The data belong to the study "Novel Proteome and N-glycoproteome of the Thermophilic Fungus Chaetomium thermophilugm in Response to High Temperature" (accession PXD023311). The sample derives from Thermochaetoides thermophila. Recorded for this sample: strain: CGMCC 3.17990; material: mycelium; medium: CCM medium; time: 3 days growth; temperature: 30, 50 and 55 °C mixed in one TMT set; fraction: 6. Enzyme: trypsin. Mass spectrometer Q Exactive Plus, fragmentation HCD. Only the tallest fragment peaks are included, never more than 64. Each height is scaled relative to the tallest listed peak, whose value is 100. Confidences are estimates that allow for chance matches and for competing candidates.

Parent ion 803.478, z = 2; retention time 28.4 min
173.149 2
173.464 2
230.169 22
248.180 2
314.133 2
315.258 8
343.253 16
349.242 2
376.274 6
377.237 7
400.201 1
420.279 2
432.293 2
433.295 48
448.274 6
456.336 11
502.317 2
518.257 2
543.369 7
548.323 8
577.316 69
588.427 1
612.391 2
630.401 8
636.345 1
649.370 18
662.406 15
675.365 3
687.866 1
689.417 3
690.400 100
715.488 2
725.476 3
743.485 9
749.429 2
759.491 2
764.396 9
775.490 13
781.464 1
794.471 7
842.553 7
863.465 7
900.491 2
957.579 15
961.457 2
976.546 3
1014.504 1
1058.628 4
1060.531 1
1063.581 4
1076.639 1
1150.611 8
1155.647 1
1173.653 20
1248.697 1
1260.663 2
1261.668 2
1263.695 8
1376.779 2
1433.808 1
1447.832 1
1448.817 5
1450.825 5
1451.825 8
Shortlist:
* [+229.1629]-ILSSLVDTN[+0.9840]GK[+229.1629] (confidence 0.99)
Molecular formula: C65[13C]8H126N14[15N]2O23 | Calculated mass: 1604.9391 Da | Backbone bonds with an ion: 10 of 10
Fragment ions: 376.274 [y1], 433.295 [y2], 548.323 [y3], 649.370 [y4], 764.396 [y5], 863.465 [y6], 976.546 [y7], 1063.581 [y8], 1150.611 [y9], 1263.695 [y10], 343.253 [b1], 456.336 [b2], 543.369 [b3], 630.401 [b4], 743.485 [b5], 842.553 [b6], 957.579 [b7], 1058.628 [b8], 1173.653 [b9], 612.391 [b4-H2O], 725.476 [b5-H2O], 1155.647 [b9-H2O], 315.258 [a1], 715.488 [a5], 794.471 [parent-H2O(2+)], 230.169 [intact tag]